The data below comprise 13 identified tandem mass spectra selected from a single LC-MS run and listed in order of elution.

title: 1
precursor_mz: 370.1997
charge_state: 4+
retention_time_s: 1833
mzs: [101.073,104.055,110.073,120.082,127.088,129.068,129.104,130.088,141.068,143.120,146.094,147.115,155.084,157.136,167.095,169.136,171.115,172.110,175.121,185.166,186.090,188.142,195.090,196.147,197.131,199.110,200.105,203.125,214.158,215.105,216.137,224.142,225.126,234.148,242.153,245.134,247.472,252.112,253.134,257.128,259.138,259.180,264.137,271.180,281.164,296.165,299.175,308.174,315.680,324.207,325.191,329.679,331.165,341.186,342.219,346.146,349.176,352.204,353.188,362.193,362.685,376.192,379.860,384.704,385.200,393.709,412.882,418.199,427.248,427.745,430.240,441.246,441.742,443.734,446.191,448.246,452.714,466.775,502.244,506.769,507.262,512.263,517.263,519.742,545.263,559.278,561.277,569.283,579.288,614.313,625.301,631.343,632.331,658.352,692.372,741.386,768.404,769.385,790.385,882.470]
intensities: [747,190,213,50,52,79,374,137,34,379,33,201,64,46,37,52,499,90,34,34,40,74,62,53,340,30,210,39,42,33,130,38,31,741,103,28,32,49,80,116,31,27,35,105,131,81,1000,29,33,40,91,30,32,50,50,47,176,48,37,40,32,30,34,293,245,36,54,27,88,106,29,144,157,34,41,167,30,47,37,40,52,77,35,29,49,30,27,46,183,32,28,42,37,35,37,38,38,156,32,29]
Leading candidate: QLVNHGHIMVDSK
ID confidence: secure, 99%
Runners-up: none
Peak identities:
101.073	a1
104.055	imm. M
110.073	imm. H
129.104	y1-H2O
130.088	y1-NH3
147.115	y1
167.095	int HG-CO
195.090	int HG
214.158	a2
215.105	int VD
216.137	y2-H2O
224.142	b2-H2O
225.126	b2-NH3
234.148	y2
242.153	b2
245.134	int IM
252.112	int NH
308.174	int GHI
331.165	y3-H2O
346.146	int MVD
349.176	y3
379.860	y10^3+
384.704	b7-H2O^2+
385.200	b7-NH3^2+
393.709	b7^2+
412.882	y11^3+
430.240	y4-H2O
441.246	b8-H2O^2+
441.742	b8-NH3^2+
443.734	y8^2+
448.246	y4
506.769	b9-H2O^2+
507.262	b9-NH3^2+
512.263	y9^2+
561.277	y5-H2O
569.283	y10^2+
579.288	y5
614.313	b11-NH3^2+
631.343	b6-H2O
692.372	y6
768.404	b7-H2O
769.385	b7-NH3
882.470	b8-NH3

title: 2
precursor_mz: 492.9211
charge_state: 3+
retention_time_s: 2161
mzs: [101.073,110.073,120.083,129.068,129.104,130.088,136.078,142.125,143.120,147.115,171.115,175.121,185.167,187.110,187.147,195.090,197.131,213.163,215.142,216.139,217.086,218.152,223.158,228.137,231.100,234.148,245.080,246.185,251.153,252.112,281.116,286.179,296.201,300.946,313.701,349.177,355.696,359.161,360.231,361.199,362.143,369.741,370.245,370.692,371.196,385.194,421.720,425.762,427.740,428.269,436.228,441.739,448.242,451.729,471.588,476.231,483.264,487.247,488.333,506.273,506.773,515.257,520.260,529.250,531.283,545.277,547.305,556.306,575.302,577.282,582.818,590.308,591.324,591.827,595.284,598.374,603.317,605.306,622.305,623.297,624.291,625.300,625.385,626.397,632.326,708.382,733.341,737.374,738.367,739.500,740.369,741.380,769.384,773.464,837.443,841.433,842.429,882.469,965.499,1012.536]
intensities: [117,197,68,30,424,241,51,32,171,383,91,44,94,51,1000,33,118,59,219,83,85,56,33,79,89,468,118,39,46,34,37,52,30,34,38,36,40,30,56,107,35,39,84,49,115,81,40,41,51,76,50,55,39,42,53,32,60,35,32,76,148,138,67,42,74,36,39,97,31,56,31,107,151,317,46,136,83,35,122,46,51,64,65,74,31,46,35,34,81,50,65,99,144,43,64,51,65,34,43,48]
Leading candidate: [Gln->pyro-Glu]-QLVNHGHIM[Oxidation]VDSK
ID confidence: secure, 99%
Runners-up: none
Peak identities:
101.073	imm. Q
110.073	imm. H
129.104	y1-H2O
130.088	y1-NH3
147.115	y1
197.131	a2
216.139	y2-H2O
234.148	y2
296.201	a3
349.177	y3
362.143	int M[Oxidation]VD
385.194	b7^2+
441.739	b8^2+
448.242	y4
451.729	y8^2+
471.588	prec-CH4SO^3+
487.247	prec-NH3^3+
515.257	b9^2+
520.260	y9^2+
531.283	y5-CH4SO
547.305	a5
575.302	b5
577.282	y10^2+
595.284	y5
622.305	b11^2+
632.326	b6
769.384	b7
882.469	b8

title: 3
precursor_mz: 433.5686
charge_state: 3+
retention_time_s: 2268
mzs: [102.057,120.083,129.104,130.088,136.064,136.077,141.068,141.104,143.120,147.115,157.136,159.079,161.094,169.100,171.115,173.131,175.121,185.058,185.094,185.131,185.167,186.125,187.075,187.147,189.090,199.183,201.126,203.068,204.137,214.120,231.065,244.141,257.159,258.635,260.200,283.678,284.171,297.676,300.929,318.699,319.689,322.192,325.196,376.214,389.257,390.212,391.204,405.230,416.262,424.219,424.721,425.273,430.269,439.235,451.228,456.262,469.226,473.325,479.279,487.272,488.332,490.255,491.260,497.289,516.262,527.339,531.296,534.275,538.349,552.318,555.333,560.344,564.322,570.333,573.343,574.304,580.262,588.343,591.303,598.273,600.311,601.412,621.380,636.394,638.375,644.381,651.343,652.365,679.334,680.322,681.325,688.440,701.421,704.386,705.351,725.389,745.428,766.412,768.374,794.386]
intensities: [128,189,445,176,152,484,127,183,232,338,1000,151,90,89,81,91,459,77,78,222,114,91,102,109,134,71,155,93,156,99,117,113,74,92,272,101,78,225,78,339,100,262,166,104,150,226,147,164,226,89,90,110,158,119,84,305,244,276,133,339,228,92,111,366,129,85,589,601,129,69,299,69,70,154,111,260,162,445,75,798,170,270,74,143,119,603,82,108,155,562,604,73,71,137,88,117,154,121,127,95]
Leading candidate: KTTVTGIEM[Oxidation]FR
ID confidence: secure, 99%
Runners-up: none
Peak identities:
102.057	imm. E
120.083	imm. F
175.121	y1
257.159	b5-H2O^2+
322.192	y2
405.230	y3-CH4SO
430.269	b4
469.226	y3
534.275	y4-CH4SO
560.344	a6
570.333	b6-H2O
580.262	y4-H2O
588.343	b6
598.273	y4
701.421	b7
768.374	y6

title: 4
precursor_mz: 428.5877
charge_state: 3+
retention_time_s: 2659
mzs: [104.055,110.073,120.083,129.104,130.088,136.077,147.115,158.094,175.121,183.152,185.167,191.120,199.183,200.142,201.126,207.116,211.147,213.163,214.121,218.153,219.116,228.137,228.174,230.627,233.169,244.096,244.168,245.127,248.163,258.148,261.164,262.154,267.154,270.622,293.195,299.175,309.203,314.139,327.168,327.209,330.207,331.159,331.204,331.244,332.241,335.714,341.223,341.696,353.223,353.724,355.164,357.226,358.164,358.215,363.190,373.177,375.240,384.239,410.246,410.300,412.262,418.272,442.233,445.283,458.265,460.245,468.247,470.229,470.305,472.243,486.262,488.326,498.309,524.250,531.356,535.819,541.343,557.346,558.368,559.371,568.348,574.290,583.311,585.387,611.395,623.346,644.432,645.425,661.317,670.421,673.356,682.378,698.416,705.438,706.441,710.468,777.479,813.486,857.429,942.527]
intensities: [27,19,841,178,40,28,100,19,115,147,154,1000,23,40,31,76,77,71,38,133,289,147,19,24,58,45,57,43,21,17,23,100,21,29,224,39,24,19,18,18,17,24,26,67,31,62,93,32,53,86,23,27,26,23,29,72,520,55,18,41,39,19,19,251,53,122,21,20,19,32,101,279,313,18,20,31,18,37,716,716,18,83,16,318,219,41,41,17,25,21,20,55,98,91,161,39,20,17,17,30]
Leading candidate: RLIDIVNPTDK
ID confidence: probable, 90%
Runners-up: none
Peak identities:
129.104	y1-H2O
130.088	y1-NH3
147.115	y1
230.627	y4^2+
363.190	y3
442.233	y4-H2O
460.245	y4
498.309	b4
574.290	y5
611.395	b5
673.356	y6
710.468	b6

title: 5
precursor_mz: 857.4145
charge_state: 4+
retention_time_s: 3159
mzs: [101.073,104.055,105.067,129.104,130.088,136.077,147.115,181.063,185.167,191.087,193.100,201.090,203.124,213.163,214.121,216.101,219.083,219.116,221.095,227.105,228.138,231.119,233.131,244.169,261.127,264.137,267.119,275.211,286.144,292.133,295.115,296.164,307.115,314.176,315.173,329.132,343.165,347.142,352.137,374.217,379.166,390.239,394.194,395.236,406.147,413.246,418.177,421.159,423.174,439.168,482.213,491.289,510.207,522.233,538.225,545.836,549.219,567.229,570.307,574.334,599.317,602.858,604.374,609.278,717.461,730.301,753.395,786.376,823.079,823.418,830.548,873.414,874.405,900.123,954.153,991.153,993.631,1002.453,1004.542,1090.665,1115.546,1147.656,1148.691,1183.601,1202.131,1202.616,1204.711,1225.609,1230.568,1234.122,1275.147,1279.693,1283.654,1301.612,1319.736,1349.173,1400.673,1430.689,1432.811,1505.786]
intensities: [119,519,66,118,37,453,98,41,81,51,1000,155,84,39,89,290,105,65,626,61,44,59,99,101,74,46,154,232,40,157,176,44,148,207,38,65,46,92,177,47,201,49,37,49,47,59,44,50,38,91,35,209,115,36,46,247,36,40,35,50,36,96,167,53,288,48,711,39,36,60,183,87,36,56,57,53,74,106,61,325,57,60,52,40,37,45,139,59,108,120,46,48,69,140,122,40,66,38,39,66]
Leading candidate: GYMSQYMVTDNDKM[Oxidation]EANLDNPYILITDKK
ID confidence: secure, 98%
Runners-up: none
Peak identities:
101.073	imm. Q
104.055	imm. M
129.104	y1-H2O
130.088	y1-NH3
136.077	imm. Y
147.115	y1
191.087	int MS-CO
193.100	a2
201.090	int EA
203.124	int MV-CO
216.101	int SQ
219.083	int MS
221.095	b2
228.138	int NL
231.119	int MV
233.131	int PY-CO
261.127	int PY
264.137	int QY-CO
267.119	int YM-CO
275.211	y2
292.133	int QY
295.115	int YM
329.132	int MSQ-H2O
343.165	int NLD
347.142	int MSQ
352.137	b3
379.166	int SQY
390.239	y3
421.159	b4-H2O
423.174	int QYM
439.168	b4
491.289	y4
510.207	int YMSQ
545.836	y9^2+
549.219	b5-H2O
567.229	b5
602.858	y10^2+
604.374	y5
717.461	y6
730.301	b6
823.079	y21^3+
823.418	y21^3+ 13C
830.548	y7
954.153	y24^3+
1090.665	y9
1183.601	y20^2+
1204.711	y10
1225.609	y21-NH3^2+
1234.122	y21^2+
1275.147	y22-NH3^2+
1283.654	y22^2+
1319.736	y11
1349.173	y23^2+
1432.811	y12

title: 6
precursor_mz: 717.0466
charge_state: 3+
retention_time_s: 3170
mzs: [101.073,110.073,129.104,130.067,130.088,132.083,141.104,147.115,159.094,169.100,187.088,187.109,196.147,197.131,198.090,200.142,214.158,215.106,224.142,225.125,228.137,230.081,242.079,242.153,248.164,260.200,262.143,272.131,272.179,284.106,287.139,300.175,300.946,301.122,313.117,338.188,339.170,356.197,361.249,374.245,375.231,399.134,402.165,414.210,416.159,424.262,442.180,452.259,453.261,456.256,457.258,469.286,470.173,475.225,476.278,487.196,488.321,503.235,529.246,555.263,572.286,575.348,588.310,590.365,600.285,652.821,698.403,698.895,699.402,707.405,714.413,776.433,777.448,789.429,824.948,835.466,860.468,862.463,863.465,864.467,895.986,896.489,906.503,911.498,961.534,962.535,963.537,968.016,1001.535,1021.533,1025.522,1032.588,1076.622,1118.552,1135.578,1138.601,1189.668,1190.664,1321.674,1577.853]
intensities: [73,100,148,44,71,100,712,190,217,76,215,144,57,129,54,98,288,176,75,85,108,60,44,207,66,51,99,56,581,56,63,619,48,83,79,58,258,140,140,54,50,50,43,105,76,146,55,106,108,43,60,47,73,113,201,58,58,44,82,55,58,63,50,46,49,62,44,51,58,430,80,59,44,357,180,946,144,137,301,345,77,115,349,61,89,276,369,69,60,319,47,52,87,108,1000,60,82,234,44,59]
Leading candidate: VDGSAAAPTAGLHWTPELLDK
ID confidence: secure, 99%
Runners-up: none
Peak identities:
110.073	imm. H
129.104	y1-H2O
130.088	y1-NH3
147.115	y1
159.094	imm. W
187.109	a2
215.106	b2
262.143	y2
272.131	b3
300.175	y5-H2O^2+
375.231	y3
714.413	y6
789.429	y14^2+
824.948	y15^2+
860.468	y16^2+
895.986	y17^2+
896.489	y17^2+ 13C
968.016	y19^2+
1001.535	y8
1025.522	y20^2+
1138.601	y9
1577.853	y14
Probable co-eluting peptide: LWNDAPYVDLTK, charge 2, m/z 717.88; its peaks: y2 248.164, y3 361.249, y4 476.278, b4 529.246, y5 575.348, b5 600.285, y7 835.466, y8 906.503, y9 1021.533, y10 1135.578

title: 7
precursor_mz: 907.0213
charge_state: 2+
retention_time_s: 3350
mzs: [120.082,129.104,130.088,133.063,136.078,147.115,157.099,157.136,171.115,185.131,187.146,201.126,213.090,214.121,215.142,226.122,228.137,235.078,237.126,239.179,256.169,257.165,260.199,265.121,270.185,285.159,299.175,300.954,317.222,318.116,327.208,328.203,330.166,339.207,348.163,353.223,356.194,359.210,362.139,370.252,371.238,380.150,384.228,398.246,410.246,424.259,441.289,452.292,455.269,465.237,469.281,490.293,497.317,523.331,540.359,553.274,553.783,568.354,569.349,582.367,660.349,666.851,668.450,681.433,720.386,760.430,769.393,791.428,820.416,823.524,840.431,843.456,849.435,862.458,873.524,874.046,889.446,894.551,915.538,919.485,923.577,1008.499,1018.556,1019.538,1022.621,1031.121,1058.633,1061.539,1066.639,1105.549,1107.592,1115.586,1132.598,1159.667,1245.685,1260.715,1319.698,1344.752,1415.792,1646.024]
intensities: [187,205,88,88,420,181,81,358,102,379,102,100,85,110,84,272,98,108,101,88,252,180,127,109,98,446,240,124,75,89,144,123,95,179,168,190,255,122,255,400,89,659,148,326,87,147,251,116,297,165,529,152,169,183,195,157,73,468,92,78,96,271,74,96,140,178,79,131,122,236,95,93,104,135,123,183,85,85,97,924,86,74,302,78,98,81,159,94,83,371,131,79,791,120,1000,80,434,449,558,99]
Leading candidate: LAGGVAVINVGAATETELK
ID confidence: secure, 99%
Runners-up: none
Peak identities:
129.104	y1-H2O
130.088	y1-NH3
147.115	y1
157.136	a2
185.131	b2
214.121	int GGV
228.137	int GVA
260.199	y2
270.185	int VAV
285.159	int AGGV
299.175	b4
327.208	int VIN
370.252	a5
371.238	y3-H2O
384.228	int INVG
398.246	b5
441.289	a6
469.281	b6
490.293	y4
540.359	a7
568.354	b7
681.433	b8
720.386	y6
791.428	y7
862.458	y8
894.551	b10
919.485	y9
1018.556	y10
1022.621	b12
1132.598	y11
1245.685	y12
1344.752	y13
1415.792	y14

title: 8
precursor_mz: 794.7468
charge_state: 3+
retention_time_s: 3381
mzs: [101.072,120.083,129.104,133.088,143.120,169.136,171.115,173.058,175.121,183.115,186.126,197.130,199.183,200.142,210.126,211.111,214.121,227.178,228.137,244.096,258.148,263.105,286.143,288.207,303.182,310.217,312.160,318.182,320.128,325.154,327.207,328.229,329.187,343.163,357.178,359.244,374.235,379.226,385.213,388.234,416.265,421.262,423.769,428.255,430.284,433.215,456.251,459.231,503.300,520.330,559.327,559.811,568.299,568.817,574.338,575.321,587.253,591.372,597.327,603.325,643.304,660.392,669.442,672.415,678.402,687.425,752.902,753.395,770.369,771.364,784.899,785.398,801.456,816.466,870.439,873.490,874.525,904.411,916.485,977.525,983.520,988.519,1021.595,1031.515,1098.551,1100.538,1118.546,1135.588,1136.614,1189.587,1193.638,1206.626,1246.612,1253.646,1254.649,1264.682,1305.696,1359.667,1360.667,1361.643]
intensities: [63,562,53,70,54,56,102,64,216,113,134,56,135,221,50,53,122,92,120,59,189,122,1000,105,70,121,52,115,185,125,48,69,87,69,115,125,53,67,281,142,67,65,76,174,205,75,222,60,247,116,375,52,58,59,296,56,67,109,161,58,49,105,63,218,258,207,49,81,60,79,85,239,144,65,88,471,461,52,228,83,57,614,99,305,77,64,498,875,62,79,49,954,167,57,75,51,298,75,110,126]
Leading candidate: LGIHVASPVFDGASDDEIEAALR
ID confidence: secure, 99%
Runners-up: none
Peak identities:
120.083	imm. F
143.120	a2
171.115	b2
175.121	y1
244.096	int DGA
258.148	int VAS
288.207	y2
320.128	int FDG
359.244	y3
379.226	b8-H2O^2+
385.213	int IEAA
388.234	b8^2+
421.262	b4
430.284	y4
459.231	int PVFD
520.330	b5
559.327	y5
559.811	b11-H2O^2+
568.817	b11^2+
591.372	b6
597.327	b12^2+
660.392	b7-H2O
672.415	y6
678.402	b7
801.456	y7
874.525	b9
916.485	y8
1021.595	b10
1031.515	y9
1100.538	y10-H2O
1118.546	y10
1136.614	b11
1189.587	y11
1193.638	b12
1246.612	y12
1264.682	b13
1361.643	y13

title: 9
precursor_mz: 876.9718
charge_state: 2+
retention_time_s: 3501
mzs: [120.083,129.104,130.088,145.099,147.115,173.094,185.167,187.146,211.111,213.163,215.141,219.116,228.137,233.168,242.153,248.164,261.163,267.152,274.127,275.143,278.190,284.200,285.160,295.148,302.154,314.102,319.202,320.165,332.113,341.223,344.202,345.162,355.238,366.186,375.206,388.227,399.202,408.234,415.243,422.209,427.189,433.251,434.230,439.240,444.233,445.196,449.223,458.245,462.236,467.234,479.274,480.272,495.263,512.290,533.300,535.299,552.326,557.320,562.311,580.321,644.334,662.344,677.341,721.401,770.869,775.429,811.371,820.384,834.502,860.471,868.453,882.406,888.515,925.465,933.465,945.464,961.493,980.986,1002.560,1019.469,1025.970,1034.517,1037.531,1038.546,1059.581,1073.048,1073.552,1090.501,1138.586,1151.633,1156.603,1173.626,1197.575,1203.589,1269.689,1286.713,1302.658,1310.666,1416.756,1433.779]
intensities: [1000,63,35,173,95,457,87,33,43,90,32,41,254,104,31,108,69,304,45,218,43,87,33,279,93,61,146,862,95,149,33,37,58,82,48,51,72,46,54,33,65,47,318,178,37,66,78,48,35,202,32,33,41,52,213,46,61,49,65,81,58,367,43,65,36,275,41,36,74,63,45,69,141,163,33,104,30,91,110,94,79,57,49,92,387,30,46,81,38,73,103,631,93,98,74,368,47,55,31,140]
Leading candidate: TAFFLNGNLIEVDATK
ID confidence: secure, 99%
Runners-up: none
Peak identities:
120.083	imm. F
129.104	y1-H2O
130.088	y1-NH3
145.099	a2
147.115	y1
173.094	b2
219.116	int AF
228.137	int LN
233.168	int FL-CO
248.164	y2
261.163	int FL
267.152	int FF-CO
285.160	int LNG
295.148	int FF
302.154	b3-H2O
319.202	y3
320.165	b3
341.223	int NLI
366.186	int AFF
375.206	int FLN
399.202	int LNGN
408.234	int FFL
434.230	y4
439.240	a4
449.223	b4-H2O
467.234	b4
479.274	int AFFL
533.300	y5
552.326	a5
562.311	b5-H2O
580.321	b5
644.334	y6-H2O
662.344	y6
677.341	b6-NH3
775.429	y7
868.453	prec-NH3^2+
888.515	y8
961.493	b9-NH3
1002.560	y9
1059.581	y10
1156.603	y11-NH3
1173.626	y11
1269.689	y12-NH3
1286.713	y12
1416.756	y13-NH3
1433.779	y13
Probable co-eluting peptide: IVAAMALAGSENSLVLAHAAYDETGR, charge 3, m/z 877.46; its peaks: b2 213.163, b3 284.200, b4 355.238, y4 462.236, b6 557.320, y7 811.371, y8 882.406, y9 1019.469, y10 1090.501, y11 1203.589, y12 1302.658

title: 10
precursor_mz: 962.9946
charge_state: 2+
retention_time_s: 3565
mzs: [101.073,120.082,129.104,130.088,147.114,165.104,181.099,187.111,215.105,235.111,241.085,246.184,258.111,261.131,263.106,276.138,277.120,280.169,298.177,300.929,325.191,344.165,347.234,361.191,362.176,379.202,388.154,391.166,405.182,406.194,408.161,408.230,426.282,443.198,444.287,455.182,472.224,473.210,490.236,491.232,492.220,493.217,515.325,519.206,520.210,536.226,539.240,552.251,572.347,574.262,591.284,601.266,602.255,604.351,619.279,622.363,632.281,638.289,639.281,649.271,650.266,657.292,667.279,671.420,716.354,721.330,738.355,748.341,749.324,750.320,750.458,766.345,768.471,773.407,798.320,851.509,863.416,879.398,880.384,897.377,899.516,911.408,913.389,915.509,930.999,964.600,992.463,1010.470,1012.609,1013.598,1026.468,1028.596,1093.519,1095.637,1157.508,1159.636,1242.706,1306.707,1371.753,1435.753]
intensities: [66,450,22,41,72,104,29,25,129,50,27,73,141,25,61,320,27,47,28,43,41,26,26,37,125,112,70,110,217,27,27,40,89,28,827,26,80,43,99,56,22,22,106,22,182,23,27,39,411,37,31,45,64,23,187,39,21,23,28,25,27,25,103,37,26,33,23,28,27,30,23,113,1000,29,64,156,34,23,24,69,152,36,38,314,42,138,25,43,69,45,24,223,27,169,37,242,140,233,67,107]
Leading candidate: VDFQEFMIM[Oxidation]PVGAPTVK
ID confidence: probable, 95%
Runners-up: none
Peak identities:
101.073	imm. Q
120.082	imm. F
129.104	y1-H2O
130.088	y1-NH3
147.114	y1
187.111	a2
215.105	b2
235.111	int DF-CO
246.184	y2
258.111	int QE
261.131	int IM[Oxidation]
263.106	int DF
276.138	int FQ
277.120	int EF
280.169	int PTV-H2O
298.177	int PTV
325.191	int PVGA
344.165	b3-H2O
347.234	y3
362.176	b3
391.166	int DFQ
405.182	int FQE
408.161	int EFM
444.287	y4
472.224	b4-H2O
473.210	b4-NH3
490.236	b4
515.325	y5
520.210	int DFQE
536.226	int QEFM
539.240	int FMIM[Oxidation]
552.251	int FQEF
572.347	y6
591.284	a5
601.266	b5-H2O
602.255	b5-NH3
619.279	b5
671.420	y7
738.355	a6
748.341	b6-H2O
749.324	b6-NH3
750.458	y8-H2O
766.345	b6
768.471	y8
773.407	y14-H2O^2+
851.509	y9-CH4SO
915.509	y9
930.999	prec-CH4SO^2+
964.600	y10-CH4SO
992.463	b8-H2O
1010.470	b8
1028.596	y10
1093.519	b9-CH4SO
1095.637	y11-CH4SO
1157.508	b9
1159.636	y11
1242.706	y12-CH4SO
1306.707	y12
1371.753	y13-CH4SO
1435.753	y13

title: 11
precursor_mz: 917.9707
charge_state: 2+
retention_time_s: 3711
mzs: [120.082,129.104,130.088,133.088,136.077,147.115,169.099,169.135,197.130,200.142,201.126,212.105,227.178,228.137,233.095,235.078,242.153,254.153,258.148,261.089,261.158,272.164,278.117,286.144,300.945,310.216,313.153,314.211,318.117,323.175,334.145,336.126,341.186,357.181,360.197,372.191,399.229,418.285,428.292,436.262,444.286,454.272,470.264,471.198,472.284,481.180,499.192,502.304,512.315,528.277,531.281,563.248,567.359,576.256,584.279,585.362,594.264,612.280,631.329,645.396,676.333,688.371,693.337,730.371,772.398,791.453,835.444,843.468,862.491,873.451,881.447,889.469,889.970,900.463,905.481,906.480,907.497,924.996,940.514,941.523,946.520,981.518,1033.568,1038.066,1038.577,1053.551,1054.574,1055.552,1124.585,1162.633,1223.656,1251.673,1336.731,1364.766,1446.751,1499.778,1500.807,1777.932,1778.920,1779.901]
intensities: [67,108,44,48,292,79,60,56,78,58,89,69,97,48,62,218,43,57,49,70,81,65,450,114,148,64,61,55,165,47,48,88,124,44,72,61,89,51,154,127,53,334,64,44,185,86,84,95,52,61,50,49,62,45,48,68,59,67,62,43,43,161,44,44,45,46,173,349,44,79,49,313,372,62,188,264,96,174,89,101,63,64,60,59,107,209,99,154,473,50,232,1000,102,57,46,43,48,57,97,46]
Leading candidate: M[Oxidation]STYLVAFAFGELQNK
ID confidence: secure, 99%
Runners-up: none
Peak identities:
120.082	imm. F
129.104	y1-H2O
130.088	y1-NH3
136.077	imm. Y
147.115	y1
235.078	b2
261.158	y2
318.117	b3-H2O
334.145	int FGE
336.126	b3
372.191	y3-NH3
471.198	a4
481.180	b4-H2O
499.192	b4
502.304	y4
584.279	a5
594.264	b5-H2O
612.280	b5
688.371	y6
693.337	b6-H2O
835.444	y7
906.480	y8
1053.551	y9
1124.585	y10
1223.656	y11
1336.731	y12
Probable co-eluting peptide: SLLSAIPVPDPEIESLR, charge 2, m/z 918.52; its peaks: b2 201.126, b3 314.211, b5 472.284, y7 843.468, y9 1055.552, y11 1251.673, y12 1364.766

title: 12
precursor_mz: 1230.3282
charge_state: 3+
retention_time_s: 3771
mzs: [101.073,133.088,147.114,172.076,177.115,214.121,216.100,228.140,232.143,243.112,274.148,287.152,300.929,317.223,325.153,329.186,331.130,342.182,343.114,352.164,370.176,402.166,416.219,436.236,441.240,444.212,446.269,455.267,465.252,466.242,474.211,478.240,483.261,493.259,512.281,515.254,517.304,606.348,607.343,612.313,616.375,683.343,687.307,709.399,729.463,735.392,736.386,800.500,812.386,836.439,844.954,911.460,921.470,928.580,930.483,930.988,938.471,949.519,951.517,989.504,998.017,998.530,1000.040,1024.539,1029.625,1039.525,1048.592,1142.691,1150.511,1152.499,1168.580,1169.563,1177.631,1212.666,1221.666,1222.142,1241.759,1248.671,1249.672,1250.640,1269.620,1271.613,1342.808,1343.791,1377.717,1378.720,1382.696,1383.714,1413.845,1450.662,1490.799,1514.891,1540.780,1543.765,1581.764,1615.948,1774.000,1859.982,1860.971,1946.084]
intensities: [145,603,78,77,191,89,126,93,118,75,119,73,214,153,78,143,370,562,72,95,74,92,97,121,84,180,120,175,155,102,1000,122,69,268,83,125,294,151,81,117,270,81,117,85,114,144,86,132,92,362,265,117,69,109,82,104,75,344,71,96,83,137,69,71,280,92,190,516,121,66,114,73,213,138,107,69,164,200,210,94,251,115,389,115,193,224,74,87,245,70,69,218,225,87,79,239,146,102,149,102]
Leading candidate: M[Oxidation]SLITDIIAREVLDSRGNPTLEAEVITELGGFGR
ID confidence: probable, 90%
Runners-up: none
Peak identities:
232.143	y2
436.236	y4
493.259	y5
606.348	y6
735.392	y7
836.439	y8
844.954	y16^2+
930.483	y18^2+
930.988	y18^2+ 13C
949.519	y9
1000.040	y19-NH3^2+
1048.592	y10
1177.631	y11
1248.671	y12
1249.672	y12 13C
1377.717	y13
1378.720	y13 13C
1490.799	y14
1859.982	y18
1860.971	y18 13C
Probable co-eluting peptide: TNDIAGDGTTTATVLTQAIVAEGLK, charge 2, m/z 1230.66; its peaks: y1 147.114, b2 216.100, y3 317.223, b3 331.130, b4 444.212, y4 446.269, b5 515.254, y5 517.304, y6 616.375, b7 687.307, y7 729.463, y8 800.500, y11 1142.691, y12 1241.759, y13 1342.808, y14 1413.845, y15 1514.891, y16 1615.948

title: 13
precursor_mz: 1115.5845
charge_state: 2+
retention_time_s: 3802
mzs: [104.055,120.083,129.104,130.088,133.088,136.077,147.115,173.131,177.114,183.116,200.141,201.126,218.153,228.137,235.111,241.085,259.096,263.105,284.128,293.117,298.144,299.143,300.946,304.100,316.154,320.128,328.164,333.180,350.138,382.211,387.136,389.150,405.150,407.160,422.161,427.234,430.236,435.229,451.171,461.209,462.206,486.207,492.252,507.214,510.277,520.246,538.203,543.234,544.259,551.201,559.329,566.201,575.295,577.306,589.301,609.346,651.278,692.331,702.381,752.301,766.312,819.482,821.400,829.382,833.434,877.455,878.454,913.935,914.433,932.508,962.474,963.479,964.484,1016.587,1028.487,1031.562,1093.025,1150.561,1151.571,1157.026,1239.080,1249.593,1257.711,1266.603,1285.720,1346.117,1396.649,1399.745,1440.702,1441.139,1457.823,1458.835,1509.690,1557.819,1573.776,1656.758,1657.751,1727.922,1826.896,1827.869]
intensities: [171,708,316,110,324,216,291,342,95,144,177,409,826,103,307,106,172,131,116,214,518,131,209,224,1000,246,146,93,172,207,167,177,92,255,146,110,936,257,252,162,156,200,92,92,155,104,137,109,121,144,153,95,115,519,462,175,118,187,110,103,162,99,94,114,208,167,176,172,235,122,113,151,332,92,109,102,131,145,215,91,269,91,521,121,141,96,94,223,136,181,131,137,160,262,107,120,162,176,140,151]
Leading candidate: DISLDIAENEVVVMIGPSGSGK
ID confidence: probable, 90%
Runners-up: none
Peak identities:
104.055	imm. M
129.104	y1-H2O
130.088	y1-NH3
147.115	y1
201.126	a2
298.144	b3-H2O
316.154	b3
435.229	y5
544.259	b5
589.301	y7
702.381	y8
833.434	y9
932.508	y10
1031.562	y11
1573.776	y16

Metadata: Proteins were digested with trypsin. Acquisition details: instrument Q Exactive HF-X, fragmentation HCD.